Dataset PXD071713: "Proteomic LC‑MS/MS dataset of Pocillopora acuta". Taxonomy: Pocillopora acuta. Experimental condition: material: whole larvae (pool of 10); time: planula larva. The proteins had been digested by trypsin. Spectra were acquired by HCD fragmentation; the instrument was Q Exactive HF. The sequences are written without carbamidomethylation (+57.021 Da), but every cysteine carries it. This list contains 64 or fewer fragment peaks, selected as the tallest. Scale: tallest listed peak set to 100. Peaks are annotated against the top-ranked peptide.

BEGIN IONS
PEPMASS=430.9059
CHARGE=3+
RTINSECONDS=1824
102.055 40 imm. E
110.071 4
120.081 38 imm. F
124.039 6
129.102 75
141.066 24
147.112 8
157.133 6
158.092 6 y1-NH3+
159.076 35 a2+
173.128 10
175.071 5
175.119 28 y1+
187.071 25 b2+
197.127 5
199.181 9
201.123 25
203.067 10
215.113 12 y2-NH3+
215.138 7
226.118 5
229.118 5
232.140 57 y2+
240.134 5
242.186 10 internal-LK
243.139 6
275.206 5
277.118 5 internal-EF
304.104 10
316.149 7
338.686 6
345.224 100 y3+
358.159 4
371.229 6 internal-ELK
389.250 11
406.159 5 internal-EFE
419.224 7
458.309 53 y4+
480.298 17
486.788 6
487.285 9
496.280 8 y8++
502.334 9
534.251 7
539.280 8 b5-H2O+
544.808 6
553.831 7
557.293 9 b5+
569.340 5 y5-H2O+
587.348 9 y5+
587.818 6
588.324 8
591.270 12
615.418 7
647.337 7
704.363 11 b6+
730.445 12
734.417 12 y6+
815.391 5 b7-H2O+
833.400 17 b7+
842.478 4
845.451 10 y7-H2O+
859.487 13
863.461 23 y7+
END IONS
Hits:
* GELKEFEIIGR - 99%
Calculated mass: 1289.6980 Da | Intensity explained: 58% | Backbone bonds with an ion: 9 of 10 | From protein: 60S ribosomal protein L18a (pdam_00014008, A0A3M6V089) | Residues: 5-15 | Precursor neutral mass: 1289.696 Da | Order not shown by the fragments: G1-E2
Looks chimeric with: LSDLEDLINKK, charge 3, m/z 429.91; its peaks: y1+ 147.112, b2+ 201.123, y2+ 275.206, b3+ 316.149, y3+ 389.250, y4+ 502.334, y5+ 615.418, y6+ 730.445, y7+ 859.487